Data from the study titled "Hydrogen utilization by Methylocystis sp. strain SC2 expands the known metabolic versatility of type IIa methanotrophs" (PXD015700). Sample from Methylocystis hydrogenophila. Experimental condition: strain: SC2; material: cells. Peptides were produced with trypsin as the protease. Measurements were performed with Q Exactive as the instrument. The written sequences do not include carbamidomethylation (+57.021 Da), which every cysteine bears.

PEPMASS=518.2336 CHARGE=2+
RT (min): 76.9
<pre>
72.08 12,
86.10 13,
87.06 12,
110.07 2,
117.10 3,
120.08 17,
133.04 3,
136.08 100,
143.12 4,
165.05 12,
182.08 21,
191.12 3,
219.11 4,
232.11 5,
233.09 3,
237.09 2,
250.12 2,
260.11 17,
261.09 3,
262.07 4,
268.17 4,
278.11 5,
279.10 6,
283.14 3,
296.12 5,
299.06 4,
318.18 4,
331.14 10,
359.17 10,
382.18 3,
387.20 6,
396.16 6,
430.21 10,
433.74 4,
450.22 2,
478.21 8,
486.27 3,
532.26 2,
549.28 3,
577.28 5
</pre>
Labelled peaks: 182.08 [y1 +Y] | 296.12 [y2 +N] | 260.11 [b2 +VC] | 359.17 [b3 +V] | 430.21 [b4 +A] | 577.28 [b5 +F] | 278.11 [y2-H2O] | 279.10 [y2-NH3] | 232.11 [a2] | 191.12 [internal-AF-CO] | 219.11 [internal-AF] | 318.18 [internal-VAF] | 331.14 [internal-CVA] | 382.18 [internal-AFY] | 478.21 [internal-CVAF] | 72.08 [imm(V)] | 87.06 [imm(N)] | 120.08 [imm(F)] | 133.04 [imm(C(cam))] | 136.08 [imm(Y)]
Putative peptide: VCVAFYNY
Estimated confidence: 0.99
Alternatives: none
Mods: only the fixed ones
Theoretical neutral mass: 1034.4532 Da
Explained intensity: 75%
Bonds covered: 6 of 7
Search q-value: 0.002
Residues whose order the peaks leave open: V1-C2